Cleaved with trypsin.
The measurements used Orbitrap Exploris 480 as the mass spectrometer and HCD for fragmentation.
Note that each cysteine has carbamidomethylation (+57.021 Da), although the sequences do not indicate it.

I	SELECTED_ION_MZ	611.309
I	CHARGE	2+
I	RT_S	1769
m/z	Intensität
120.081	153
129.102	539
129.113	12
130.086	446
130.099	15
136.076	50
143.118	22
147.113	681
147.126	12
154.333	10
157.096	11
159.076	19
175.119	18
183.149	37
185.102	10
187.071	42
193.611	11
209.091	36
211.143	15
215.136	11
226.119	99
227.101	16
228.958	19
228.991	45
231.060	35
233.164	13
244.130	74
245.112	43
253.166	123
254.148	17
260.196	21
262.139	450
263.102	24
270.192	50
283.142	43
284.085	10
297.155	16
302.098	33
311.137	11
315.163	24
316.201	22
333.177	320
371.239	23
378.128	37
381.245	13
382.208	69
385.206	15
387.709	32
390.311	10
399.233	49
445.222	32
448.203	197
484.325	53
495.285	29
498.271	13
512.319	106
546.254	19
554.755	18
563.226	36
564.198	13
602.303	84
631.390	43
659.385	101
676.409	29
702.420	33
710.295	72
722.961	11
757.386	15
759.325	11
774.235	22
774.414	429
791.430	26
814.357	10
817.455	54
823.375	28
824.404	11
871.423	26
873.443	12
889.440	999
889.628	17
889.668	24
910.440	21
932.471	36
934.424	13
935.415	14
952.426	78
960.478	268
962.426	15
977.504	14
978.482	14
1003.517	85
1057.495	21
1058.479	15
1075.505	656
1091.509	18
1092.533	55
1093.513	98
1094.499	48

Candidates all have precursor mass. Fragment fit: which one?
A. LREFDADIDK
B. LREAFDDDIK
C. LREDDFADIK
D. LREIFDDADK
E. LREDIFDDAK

Selected: D, LREIFDDADK.

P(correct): 99%
Explained peaks: b7 at 889.440 | y1 at 147.113 | b9 at 1075.505 | y1-H2O at 129.102 | y2 at 262.139 | y1-NH3 at 130.086 | b6 at 774.414 | y3 at 333.177 | b8 at 960.478 | y4 at 448.203 | imm(F) at 120.081 | b2-NH3 at 253.166 | b4 at 512.319 | b5 at 659.385 | precursor-H2O++ at 602.303 | y8 at 952.426 | y2-H2O at 244.130 | y6 at 710.295 | b3-NH3 at 382.208 | a4 at 484.325 | b2 at 270.192 | b3 at 399.233 | y2-NH3 at 245.112 | a5 at 631.390 | int(DA) at 187.071 | int(FDD) at 378.128 | y5 at 563.226 | int(DD) at 231.060 | int(DDA) at 302.098 | b7++ at 445.222 | b6++ at 387.709 | b4-NH3 at 495.285 | y7 at 823.375 | b7-H2O at 871.423 | int(FD) at 263.102 | y3-H2O at 315.163 | a3 at 371.239 | b9-H2O at 1057.495 | y9-NH3++ at 546.254 | int(DA-CO) at 159.076 | y9-NH3 at 1091.509 | b6-NH3 at 757.386 | b9-NH3 at 1058.479 | y8-H2O at 934.424 | imm(R) at 129.113